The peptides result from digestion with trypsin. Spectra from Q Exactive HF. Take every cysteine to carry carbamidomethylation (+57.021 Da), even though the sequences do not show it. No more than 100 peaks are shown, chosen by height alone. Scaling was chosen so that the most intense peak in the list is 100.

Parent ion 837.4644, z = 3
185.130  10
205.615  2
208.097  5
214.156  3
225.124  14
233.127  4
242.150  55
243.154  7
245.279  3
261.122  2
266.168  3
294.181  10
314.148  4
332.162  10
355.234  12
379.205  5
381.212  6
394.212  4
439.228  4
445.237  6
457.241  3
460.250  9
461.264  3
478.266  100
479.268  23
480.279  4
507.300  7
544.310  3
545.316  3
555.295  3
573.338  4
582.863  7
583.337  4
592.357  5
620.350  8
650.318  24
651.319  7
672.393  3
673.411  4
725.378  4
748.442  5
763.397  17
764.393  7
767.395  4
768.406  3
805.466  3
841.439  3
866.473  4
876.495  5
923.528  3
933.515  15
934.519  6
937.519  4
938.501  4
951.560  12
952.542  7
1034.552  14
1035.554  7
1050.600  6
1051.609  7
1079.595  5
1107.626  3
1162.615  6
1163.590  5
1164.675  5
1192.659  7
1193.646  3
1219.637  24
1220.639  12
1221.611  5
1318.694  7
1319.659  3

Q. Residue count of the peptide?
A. It contains 25 residues.

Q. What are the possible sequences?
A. LQLAGHKPYALVGGATGLIGDPSFK
How sure: 0.99

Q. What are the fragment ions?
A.
- 294.181: y2
- 381.212: y3
- 478.266: y4
- 650.318: y6
- 763.397: y7
- 876.495: y8
- 933.515: y9
- 1034.552: y10
- 1162.615: y12
- 1219.637: y13
- 1318.694: y14
- 242.150: b2
- 355.234: b3
- 620.350: b6
- 748.442: b7
- 1079.595: b10
- 460.250: y4-H2O
- 937.519: y19-NH3^2
- 225.124: b2-NH3
- 214.156: a2
- 592.357: a6
- 1051.609: a10
- 185.130: internal LA
- 233.127: internal PY-CO
- 261.122: internal PY
- 332.162: internal PYA
- 544.310: internal PYALV
- 243.154: b2 M+1
- 479.268: y4 M+1
- 651.319: y6 M+1
- 934.519: y9 M+1
- 1035.554: y10 M+1
- 1220.639: y13 M+1

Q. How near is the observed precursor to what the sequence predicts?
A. The calculated value is m/z 837.4637, and the resulting error is +0.8 ppm.